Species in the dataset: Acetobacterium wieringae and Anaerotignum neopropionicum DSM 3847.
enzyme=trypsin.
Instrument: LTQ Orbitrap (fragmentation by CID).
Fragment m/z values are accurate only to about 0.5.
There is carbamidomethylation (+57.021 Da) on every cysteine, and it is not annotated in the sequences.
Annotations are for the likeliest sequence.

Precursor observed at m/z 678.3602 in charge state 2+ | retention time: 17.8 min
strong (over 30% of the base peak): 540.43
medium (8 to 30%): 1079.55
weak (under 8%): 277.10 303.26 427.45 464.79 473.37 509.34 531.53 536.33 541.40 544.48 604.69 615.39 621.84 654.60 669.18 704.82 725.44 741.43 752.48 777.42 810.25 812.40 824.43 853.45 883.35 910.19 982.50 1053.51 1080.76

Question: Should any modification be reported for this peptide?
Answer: None.

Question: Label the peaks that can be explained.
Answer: 540.43 y11^2; 1079.55 y11; 621.84 y12^2; 531.53 y11-H2O^2; 544.48 y6; 752.48 y8; 853.45 y9; 615.39 y7; 427.45 y9^2; 473.37 y5; 883.35 b8; 303.26 y3; 741.43 b6; 812.40 b7

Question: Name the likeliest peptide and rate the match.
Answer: IYPETHAAGIGAR
Certainty: 99%

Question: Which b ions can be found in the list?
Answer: b6, b7 and b8.

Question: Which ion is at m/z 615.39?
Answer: The peak at m/z 615.39 is y7: the last 7 residues (AAGIGAR), charge 1+.

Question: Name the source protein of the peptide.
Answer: R-phenyllactate dehydratase subunit alpha (fldB, A0A136WE19, Anaerotignum neopropionicum), residues 54 to 66.

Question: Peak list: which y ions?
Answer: y3, y5, y6, y7, y8, y9, y11 and y12.